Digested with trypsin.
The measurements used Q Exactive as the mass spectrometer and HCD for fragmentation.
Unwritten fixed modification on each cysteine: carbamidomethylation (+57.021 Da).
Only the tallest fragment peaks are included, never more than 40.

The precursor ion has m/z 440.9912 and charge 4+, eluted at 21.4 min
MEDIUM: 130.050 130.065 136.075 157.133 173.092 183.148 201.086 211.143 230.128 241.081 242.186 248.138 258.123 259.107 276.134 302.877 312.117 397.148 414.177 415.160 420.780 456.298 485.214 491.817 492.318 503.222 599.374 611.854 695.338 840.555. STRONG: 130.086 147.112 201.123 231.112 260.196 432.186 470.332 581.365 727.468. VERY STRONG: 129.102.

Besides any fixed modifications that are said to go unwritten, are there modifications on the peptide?
No.

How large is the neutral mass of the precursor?
Applying (m/z − 1.00728) × 4 yields 1759.936 Da.

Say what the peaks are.
y1 +K = 147.112 | y2 +I = 260.196 | y4 +PI = 470.332 | y5 +E = 599.374 | y6 +K = 727.468 | y7 +L = 840.555 | y7(2+) = 420.780 | y8(2+) +A = 456.298 | y9(2+) +A = 491.817 | b2 +QF = 276.134 | y1-H2O = 129.102 | y1-NH3 = 130.086 | y2-H2O = 242.186 | y5-H2O = 581.365 | y11-H2O(2+) = 611.854 | b2-H2O = 258.123 | b2-NH3 = 259.107 | b4-H2O = 432.186 | b5-H2O = 503.222 | a2 = 248.138 | internal AE-CO = 173.092 | internal PI-CO = 183.148 | internal AE = 201.086 | internal PI = 211.143 | y9(2+) isotope = 492.318

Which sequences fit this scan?
QFSSAEEAALKEPIIK (confidence 0.99)

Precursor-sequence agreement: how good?
Against the calculated m/z of 440.9912, the error is 0.0 ppm.

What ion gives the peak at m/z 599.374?
Assignment for m/z 599.374: y5, i.e. the last 5 residues (EPIIK), charge 1+.